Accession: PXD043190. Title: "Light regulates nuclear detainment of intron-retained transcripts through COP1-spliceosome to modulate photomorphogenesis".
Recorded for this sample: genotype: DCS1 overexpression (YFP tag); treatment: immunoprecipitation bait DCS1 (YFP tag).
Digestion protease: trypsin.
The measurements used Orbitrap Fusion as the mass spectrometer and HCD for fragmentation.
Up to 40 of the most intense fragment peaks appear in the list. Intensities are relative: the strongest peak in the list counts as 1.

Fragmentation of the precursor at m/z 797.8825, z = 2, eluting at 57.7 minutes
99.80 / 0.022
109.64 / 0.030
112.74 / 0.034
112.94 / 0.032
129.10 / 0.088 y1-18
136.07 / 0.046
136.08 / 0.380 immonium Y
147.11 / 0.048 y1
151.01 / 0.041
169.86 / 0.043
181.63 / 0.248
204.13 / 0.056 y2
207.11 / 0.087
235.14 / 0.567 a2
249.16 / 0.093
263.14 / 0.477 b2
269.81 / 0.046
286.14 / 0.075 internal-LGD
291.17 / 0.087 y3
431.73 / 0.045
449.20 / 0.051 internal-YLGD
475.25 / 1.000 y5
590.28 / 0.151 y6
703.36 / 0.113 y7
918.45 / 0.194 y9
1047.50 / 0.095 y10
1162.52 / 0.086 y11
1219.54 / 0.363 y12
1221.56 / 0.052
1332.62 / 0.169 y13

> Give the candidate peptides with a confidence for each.
VYLGDESQLDPSSGK
Chance of being right: 99%
Alternative assignments: none

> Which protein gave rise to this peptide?
(thale cress) hypothetical protein (AT9943_LOCUS17185, A0A7G2F8V5), residues 248 to 262; it is shared, with other genes numbering 4.